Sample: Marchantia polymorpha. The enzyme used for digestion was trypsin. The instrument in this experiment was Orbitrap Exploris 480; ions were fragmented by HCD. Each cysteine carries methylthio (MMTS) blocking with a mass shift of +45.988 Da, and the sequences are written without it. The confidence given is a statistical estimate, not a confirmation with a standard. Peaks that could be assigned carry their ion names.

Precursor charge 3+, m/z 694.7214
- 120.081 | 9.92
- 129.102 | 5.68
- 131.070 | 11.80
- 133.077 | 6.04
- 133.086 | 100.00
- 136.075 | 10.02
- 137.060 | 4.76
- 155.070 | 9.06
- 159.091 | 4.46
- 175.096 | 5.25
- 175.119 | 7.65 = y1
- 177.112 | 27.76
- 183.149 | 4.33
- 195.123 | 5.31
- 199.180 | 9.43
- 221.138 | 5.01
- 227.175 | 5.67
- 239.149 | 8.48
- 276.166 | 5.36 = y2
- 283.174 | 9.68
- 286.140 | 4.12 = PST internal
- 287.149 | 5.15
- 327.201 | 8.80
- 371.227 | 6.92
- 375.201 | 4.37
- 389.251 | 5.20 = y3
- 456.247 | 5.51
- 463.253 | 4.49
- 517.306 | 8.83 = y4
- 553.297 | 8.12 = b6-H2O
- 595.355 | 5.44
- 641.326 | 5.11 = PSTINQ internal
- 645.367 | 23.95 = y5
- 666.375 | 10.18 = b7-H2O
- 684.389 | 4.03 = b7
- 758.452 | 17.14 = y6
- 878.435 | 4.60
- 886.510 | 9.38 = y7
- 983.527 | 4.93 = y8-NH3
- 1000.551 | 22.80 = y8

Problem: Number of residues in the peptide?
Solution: Its length is 19 residues.

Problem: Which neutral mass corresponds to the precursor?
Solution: Multiplying (m/z − 1.00728) by 3 gives a neutral mass of 2081.142 Da.

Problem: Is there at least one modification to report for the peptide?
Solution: No modifications to list.

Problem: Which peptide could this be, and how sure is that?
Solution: LGLEGTIPSTINQLQQLTR
Match probability: 99%

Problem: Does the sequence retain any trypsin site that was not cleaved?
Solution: No.

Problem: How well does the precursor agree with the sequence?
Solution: Theoretical m/z 694.7233; mass error -2.7 ppm.

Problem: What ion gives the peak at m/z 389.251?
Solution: Ion y3 is the peak at m/z 389.251: the last 3 residues (LTR), charge 1+.

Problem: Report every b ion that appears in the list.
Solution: b7.